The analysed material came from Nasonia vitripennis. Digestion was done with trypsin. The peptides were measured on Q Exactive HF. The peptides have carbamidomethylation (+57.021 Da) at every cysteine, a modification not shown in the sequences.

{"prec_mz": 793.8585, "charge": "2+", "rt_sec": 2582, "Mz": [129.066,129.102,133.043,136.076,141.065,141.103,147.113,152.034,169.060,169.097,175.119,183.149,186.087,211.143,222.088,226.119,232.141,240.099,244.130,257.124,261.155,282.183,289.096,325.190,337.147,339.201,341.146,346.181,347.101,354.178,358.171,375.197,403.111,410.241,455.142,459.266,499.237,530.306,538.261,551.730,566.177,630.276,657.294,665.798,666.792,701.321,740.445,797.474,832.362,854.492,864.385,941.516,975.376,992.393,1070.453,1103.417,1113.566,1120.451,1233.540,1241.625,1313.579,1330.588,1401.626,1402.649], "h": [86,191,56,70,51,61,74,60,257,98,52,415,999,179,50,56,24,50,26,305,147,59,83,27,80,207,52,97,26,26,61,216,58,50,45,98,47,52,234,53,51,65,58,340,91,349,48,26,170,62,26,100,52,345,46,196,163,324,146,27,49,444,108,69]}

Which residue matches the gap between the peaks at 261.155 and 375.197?
A gap of 114.042 fits asparagine (N), residue mass 114.043.

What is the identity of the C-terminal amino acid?
That is lysine (K).

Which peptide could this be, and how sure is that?
GQAPIQCMYYNNK
Certainty: confident

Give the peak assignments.
129.102,y1-H2O+
133.043,imm. C(cam)
136.076,imm. Y
141.103,int. AP-CO
147.113,y1+
169.060,b2-NH3+
169.097,int. AP
183.149,int. PI-CO
186.087,b2+
211.143,int. PI
240.099,b3-NH3+
244.130,y2-NH3+
257.124,b3+
261.155,y2+
282.183,int. API
289.096,int. QC
337.147,b4-NH3+
339.201,int. PIQ
354.178,b4+
358.171,y3-NH3+
375.197,y3+
410.241,int. QAPI
455.142,int. CMY
538.261,y4+
630.276,int. PIQCM
665.798,y10++
701.321,y5+
832.362,y6+
975.376,y7-NH3+
992.393,y7+
1103.417,y8-NH3+
1120.451,y8+
1233.540,y9+
1330.588,y10+
1401.626,y11+
Probably co-isolated: DACQGDSGGPIAINGR, 2+, precursor 794.36. Ions: y1+ 175.119, y2+ 232.141, y3+ 346.181, b3+ 347.101, y4+ 459.266, y5+ 530.306, y10+ 941.516, y12+ 1113.566, y13+ 1241.625